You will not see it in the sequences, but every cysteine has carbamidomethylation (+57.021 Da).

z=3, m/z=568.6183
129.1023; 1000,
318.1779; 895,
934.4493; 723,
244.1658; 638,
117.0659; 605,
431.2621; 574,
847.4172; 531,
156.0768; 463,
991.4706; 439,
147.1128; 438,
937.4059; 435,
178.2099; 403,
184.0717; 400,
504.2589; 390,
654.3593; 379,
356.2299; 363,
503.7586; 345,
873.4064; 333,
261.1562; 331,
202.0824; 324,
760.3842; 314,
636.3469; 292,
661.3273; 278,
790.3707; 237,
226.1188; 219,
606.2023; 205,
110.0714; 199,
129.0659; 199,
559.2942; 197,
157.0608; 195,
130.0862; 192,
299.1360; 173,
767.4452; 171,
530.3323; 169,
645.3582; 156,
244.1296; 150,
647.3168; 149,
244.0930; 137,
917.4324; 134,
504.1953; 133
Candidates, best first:
1. KNIPNSIM[Oxidation]EGNQTNK (99%)
Calculated mass: 1702.8308 Da
Mass error: +1.3 ppm
Matched intensity: 36%
Backbone bonds with an ion: 7 of 14
Observed mass: 1702.833 Da
Stretches of unproven order: K1-I3, P4-S6, G10-T13
Fragment ions: y1 at 147.1128 | y2 at 261.1562 | y6 at 661.3273 | y7 at 790.3707 | y8 at 937.4059 | b3 at 356.2299 | b6 at 654.3593 | b7 at 767.4452 | y1-H2O at 129.1023 | y1-NH3 at 130.0862 | y2-NH3 at 244.1296 | y8-CH4SO at 873.4064 | b2-NH3 at 226.1188 | b6-H2O at 636.3469 | internal PNS at 299.1360

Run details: The sample comes from Borreliella burgdorferi. Experimental condition: run type: fraction series; strain: B31-5A4; extract: total proteome, high pH reversed-phase fractionation; fraction: fraction 4.